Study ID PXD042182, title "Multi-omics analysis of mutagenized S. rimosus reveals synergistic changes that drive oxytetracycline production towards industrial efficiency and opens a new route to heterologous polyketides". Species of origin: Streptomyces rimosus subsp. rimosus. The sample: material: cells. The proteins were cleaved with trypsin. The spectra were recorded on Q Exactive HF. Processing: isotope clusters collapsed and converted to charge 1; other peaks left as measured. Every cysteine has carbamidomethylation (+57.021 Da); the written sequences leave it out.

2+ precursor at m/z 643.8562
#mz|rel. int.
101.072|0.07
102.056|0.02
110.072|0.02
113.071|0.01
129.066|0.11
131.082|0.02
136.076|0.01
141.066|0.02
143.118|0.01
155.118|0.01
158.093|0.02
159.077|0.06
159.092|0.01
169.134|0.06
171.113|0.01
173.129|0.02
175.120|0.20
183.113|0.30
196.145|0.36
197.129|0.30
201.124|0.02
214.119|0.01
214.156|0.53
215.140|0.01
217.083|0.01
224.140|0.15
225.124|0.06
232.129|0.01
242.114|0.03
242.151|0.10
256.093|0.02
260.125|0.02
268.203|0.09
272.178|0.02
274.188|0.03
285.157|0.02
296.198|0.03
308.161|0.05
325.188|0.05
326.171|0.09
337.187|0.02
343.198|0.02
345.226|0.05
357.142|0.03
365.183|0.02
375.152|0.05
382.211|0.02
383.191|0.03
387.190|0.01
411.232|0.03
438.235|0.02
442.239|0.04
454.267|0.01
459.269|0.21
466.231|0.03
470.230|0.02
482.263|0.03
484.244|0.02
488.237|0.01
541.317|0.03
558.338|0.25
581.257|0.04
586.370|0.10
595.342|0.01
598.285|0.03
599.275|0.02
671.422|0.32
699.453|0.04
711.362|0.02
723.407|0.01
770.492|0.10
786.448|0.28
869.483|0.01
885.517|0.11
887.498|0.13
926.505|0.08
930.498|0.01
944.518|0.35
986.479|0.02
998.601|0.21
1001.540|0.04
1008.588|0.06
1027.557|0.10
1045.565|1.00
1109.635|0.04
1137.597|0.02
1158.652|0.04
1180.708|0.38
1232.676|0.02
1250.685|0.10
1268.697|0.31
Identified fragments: y1 (175.12), y2 (274.19), y3 (345.23), y4 (459.27), y5 (558.34), y6 (671.42), y7 (786.45), y8 (887.50), y9 (944.52), y10 (1045.57), y11 (1158.65), b2 (242.15), b3 (343.20), y1-NH3 (158.09), y4-NH3 (442.24), y8-H2O (869.48), y9-H2O (926.51), y10-H2O (1027.56), b2-H2O (224.14), b2-NH3 (225.12), b3-H2O (325.19), b3-NH3 (326.17), b4-H2O (382.21), b4-NH3 (383.19), b5-NH3 (484.24), b6-H2O (598.29), b6-NH3 (599.28), b7-H2O (711.36), a1 (101.07), a2 (214.16), internal-TG-CO (131.08), internal-TG-H2O (141.07), internal-AV-CO (143.12), internal-TG (159.08), internal-AV (171.11), internal-IT-H2O (197.13), internal-VN (214.12), internal-IT (215.14), internal-TD (217.08), internal-TGT-H2O (242.11), internal-TGT (260.13), internal-VNA (285.16), internal-TGTD (375.15), internal-GTDL (387.19)
Rank 1: QITGTDLVNAVR
ID confidence: 99%
PTMs: none
Calculated monoisotopic mass: 1285.6990 Da
Cleavages seen: 11 of 11
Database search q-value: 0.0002
Protein: Transcriptional regulatory protein DevR (DosR) (devR6, A0ABY3ZCD7)
Precursor neutral mass: 1285.698 Da
Order not shown by the fragments: none